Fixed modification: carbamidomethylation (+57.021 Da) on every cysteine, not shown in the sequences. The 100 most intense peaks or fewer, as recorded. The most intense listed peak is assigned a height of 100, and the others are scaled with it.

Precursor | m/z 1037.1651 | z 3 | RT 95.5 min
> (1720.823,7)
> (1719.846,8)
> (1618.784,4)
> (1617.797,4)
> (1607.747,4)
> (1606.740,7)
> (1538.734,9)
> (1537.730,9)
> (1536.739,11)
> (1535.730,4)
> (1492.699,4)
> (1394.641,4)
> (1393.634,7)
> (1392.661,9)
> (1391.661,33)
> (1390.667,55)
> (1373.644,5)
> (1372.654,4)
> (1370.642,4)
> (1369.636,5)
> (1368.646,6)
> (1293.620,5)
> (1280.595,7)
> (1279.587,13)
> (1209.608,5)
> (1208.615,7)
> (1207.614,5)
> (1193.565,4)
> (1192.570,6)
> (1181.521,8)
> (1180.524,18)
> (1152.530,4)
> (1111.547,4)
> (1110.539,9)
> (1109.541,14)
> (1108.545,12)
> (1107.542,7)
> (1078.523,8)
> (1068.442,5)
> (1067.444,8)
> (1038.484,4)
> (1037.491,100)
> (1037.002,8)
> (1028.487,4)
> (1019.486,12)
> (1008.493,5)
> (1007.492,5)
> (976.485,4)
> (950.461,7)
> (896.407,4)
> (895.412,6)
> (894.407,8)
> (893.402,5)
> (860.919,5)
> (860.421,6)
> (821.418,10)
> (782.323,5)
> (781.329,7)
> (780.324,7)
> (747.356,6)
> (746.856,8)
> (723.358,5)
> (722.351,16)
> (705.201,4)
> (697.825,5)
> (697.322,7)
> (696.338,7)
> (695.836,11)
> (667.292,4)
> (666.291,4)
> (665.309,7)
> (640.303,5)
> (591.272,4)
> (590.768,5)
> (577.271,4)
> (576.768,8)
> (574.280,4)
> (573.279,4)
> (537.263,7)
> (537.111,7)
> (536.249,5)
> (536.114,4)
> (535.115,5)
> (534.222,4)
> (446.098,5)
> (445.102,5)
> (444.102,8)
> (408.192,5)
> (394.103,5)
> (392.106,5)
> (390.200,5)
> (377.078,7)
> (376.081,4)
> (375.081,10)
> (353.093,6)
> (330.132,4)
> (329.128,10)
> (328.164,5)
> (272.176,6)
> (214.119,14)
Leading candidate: WIGPHGSDCGIVNVNIPTNGAEVGGAFGGEK 0.98
Modified residues: only the fixed ones; Formula: C135H205N39O44S; Precursor mass error: +0.4 ppm; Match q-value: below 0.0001; Protein: aldehyde dehydrogenase (NAD(+)) (A0A8R1WMM3); Neutral mass: 3108.473 Da
Marked peaks: 214.12 int(VN), 272.18 a2, 328.16 int(NVN), 390.20 y4, 534.22 b10++, 537.26 y5, 590.77 b11++, 591.27 b11++ isotope, 640.30 b12++, 695.84 y15++, 696.34 y15++ isotope, 697.32 b13++, 697.83 b13++ isotope, 722.35 y8, 723.36 y8 isotope, 746.86 b14++, 747.36 b14++ isotope, 821.42 y9, 860.42 b16++, 860.92 b16++ isotope, 950.46 y10, 1007.49 b19-H2O++, 1067.44 b10, 1068.44 b10 isotope, 1078.52 y12, 1152.53 a11, 1180.52 b11, 1181.52 b11 isotope, 1192.57 y13, 1193.57 y13 isotope, 1279.59 b12, 1280.60 b12 isotope, 1293.62 y14, 1368.65 y28-NH3++, 1372.65 y15-H2O, 1373.64 y15-NH3, 1390.67 y15, 1391.66 y15 isotope, 1392.66 y15 2nd isotope, 1393.63 b13, 1394.64 b13 isotope, 1492.70 b14, 1606.74 b15, 1607.75 b15 isotope, 1617.80 y17, 1719.85 b16

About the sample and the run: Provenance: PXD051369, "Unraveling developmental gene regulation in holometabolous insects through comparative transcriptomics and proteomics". Source organism: Bombyx mori. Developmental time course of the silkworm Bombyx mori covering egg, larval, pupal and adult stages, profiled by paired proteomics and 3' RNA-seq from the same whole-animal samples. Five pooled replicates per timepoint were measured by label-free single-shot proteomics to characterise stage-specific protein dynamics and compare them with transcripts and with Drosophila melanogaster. The proteins had been digested by trypsin. Instrument = Orbitrap Exploris 480; fragmentation = HCD.